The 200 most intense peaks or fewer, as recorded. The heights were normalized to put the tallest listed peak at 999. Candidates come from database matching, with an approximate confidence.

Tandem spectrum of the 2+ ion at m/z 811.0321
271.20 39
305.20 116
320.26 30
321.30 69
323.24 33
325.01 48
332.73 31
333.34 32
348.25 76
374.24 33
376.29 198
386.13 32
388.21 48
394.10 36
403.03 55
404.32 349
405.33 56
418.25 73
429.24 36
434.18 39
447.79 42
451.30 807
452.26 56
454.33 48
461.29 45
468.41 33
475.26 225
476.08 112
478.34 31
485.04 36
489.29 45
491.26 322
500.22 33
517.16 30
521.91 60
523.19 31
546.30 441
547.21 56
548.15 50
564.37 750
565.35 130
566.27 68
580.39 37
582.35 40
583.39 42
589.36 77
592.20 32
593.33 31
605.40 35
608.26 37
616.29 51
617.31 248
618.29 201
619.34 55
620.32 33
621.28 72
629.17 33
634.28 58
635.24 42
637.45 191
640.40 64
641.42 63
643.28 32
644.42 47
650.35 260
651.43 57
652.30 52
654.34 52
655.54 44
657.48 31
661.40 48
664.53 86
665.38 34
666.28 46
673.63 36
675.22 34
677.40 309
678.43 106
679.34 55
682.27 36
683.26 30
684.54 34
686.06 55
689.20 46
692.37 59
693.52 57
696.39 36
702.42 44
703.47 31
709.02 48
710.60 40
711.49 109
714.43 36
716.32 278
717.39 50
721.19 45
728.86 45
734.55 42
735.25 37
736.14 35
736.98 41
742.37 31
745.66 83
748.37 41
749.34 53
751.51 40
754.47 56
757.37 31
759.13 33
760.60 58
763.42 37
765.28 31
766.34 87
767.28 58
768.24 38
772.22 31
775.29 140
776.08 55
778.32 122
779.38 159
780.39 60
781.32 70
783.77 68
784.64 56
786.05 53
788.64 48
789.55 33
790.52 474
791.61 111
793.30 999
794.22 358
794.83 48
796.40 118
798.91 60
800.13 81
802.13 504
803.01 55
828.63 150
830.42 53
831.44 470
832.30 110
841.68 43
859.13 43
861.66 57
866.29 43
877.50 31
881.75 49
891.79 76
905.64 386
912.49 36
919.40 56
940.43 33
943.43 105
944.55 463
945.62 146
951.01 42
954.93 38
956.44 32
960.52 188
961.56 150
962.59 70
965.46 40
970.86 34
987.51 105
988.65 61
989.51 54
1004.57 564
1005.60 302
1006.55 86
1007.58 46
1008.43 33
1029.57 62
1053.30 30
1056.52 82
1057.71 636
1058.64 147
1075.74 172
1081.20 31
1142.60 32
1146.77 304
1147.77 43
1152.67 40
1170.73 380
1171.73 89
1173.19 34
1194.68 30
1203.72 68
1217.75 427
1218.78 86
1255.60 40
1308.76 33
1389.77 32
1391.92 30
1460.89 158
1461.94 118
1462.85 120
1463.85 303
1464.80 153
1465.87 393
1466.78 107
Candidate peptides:
1. (+304.21)-VAAAVDLIIK(+304.21) 99%
Modified residues: a TMTpro tag on the N-terminus and a TMTpro tag on K10
Explained intensity: 46%
Cleavages seen: 9 of 9
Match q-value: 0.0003
Source protein: Fatty acid synthase (FASN, P49327)
Protein's organism: Homo sapiens
Residues whose order the peaks leave open: none
Ions assigned: 451.30 [y1] | 564.37 [y2] | 1057.71 [b8] | 1004.57 [y6] | 802.13 [p-H2O^2] | 790.52 [y4] | 831.44 [b6] | 944.55 [b7] | 546.30 [b3] | 1217.75 [y9] | 905.64 [y5] | 1170.73 [b9] | 404.32 [b1] | 677.40 [y3] | 1146.77 [y8] | 1005.60 [y6 iso1] | 716.32 [b5] | 617.31 [b4] | 475.26 [b2] | 376.29 [a1] | 1075.74 [y7] | 945.62 [b7 iso1] | 565.35 [y2 iso1] | 791.61 [y4 iso1] | 832.30 [b6 iso1] | 678.43 [y3 iso1] | 987.51 [y6-NH3] | 1171.73 [b9 iso1] | 1218.78 [y9 iso1] | 589.36 [a4] | 988.65 [y6-NH3 iso1] | 452.26 [y1 iso1] | 547.21 [b3 iso1] | 405.33 [b1 iso1] | 717.39 [b5 iso1] | 1147.77 [y8 iso1] | 1152.67 [b9-H2O]

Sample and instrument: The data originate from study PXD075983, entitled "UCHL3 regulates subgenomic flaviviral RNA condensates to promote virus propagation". This one is from Homo sapiens. Recorded for this sample: strain: HEK293; material: streptavidin pulldown of cell lysate; extract: biotinylated proteins (BASU proximity labelling, streptavidin enrichment); mixed conditions: ZIKV sfRNA-BoxB or control RNA motif, Zika virus or mock infection. Protein digestion was performed with trypsin. Which instrument and fragmentation? Q Exactive HF and CID. Expect fragment mass errors of up to 0.5 m/z.